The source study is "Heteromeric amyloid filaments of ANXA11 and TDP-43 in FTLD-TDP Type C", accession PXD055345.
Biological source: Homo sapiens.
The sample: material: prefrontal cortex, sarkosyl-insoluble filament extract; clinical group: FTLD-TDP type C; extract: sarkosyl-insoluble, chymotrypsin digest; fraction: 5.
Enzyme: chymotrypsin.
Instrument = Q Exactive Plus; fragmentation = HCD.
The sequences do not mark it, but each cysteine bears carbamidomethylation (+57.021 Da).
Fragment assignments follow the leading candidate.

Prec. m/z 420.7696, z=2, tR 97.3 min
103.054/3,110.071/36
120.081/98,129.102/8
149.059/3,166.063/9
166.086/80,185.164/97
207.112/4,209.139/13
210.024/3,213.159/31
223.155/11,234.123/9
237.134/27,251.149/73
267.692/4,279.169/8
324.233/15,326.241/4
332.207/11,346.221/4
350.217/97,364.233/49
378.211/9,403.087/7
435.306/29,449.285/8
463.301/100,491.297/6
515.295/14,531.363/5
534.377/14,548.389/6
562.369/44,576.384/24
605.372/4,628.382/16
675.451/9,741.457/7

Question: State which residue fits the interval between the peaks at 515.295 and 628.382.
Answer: A gap of 113.087 fits leucine or isoleucine (L/I), residue mass 113.084.

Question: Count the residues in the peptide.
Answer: 7 residues.

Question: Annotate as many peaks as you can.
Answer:
| m/z | ion |
|---|---|
| 166.09 | y1 |
| 279.17 | y2 |
| 515.30 | y4 |
| 628.38 | y5 |
| 741.46 | y6 |
| 213.16 | b2 |
| 326.24 | b3 |
| 463.30 | b4 |
| 562.37 | b5 |
| 675.45 | b6 |
| 185.16 | a2 |
| 435.31 | a4 |
| 534.38 | a5 |
| 209.14 | HV-CO internal |
| 223.16 | LH-CO internal |
| 237.13 | HV internal |
| 251.15 | LH internal |
| 350.22 | LHV internal |
| 364.23 | LLH internal |
| 110.07 | immonium H |
| 120.08 | immonium F |

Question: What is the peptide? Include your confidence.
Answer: VLLHVLF
Match confidence: 99%

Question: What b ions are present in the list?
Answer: b2, b3, b4, b5 and b6.